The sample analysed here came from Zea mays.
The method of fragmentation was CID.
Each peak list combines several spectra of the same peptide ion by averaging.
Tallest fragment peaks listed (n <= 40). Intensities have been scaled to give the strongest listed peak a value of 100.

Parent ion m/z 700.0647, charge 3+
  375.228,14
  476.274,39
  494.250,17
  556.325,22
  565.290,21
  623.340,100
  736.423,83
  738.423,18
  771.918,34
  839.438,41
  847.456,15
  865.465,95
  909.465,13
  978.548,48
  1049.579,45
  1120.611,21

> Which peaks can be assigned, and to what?
y3+ at 375.228 | y4+ at 476.274 | y5+ at 623.340 | y6+ at 736.423 | y7+ at 865.465 | y8+ at 978.548 | y14++ at 771.918 | b5+ at 556.325 | b8+ at 839.438 | b10+ at 1049.579 | b11+ at 1120.611 | y7-H2O+ at 847.456 | PEGPL internal at 494.250 | PEGPLA internal at 565.290

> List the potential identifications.
LVLTEPEGPLAIEIFTISR [0.99]

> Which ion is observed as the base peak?
It is y5+ at m/z 623.340: the last 5 residues (FTISR), charge 1+.

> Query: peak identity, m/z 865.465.
The peak at m/z 865.465 comes from y7+, that is, the last 7 residues (EIFTISR), charge 1+.

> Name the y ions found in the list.
y3, y4, y5, y6, y7, y8 and y14.

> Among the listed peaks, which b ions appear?
b5, b8, b10 and b11.